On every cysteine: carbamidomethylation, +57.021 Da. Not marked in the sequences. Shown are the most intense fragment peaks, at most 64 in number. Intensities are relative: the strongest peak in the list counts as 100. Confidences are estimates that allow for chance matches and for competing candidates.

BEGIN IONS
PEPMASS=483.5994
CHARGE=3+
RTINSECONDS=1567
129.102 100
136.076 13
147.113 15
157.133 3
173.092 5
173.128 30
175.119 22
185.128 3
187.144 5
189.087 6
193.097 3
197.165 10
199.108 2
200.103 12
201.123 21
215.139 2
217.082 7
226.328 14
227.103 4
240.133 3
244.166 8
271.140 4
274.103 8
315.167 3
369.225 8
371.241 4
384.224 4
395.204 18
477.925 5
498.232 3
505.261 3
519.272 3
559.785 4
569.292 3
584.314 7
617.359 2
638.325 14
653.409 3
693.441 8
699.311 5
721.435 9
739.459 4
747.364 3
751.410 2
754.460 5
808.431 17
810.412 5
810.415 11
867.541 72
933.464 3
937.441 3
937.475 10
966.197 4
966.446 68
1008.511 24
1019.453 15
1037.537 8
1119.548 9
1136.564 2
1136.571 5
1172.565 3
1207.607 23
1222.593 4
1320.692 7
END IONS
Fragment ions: 136.076 imm(Y); 175.119 y1; 271.140 int. AQA; 384.224 int. IAQA; 395.204 y3; 477.925 p-NH3 3+; 559.785 y10-H2O 2+; 638.325 y5; 751.410 y6; 808.431 y7; 937.475 y8; 1008.511 y9; 1119.548 y10-NH3; 1136.571 y10; 1207.607 y11; 1320.692 y12
Suggested sequence: KIAQAEGLKDGYR
Reliability: 99%
PTMs: none
Monoisotopic mass: 1447.7783 Da
Intensity explained: 25%
Bond coverage: 10 of 12
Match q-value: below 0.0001
From protein: Histidine triad nucleotide binding protein 2 (Hint2, D4AB01)
Taxon: Rattus norvegicus
Observed mass: 1447.776 Da

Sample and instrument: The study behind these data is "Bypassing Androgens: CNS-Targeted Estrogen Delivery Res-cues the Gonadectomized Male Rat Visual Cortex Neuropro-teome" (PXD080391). Organism: Rattus norvegicus. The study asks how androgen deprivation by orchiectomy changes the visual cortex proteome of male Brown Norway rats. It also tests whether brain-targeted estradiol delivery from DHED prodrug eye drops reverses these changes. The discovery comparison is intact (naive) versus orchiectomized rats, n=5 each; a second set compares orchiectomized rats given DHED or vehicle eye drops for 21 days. Sample conditions: strain: Brown Norway; material: visual cortex. The peptides result from digestion with trypsin. Tandem mass spectra were obtained on Orbitrap Exploris 480.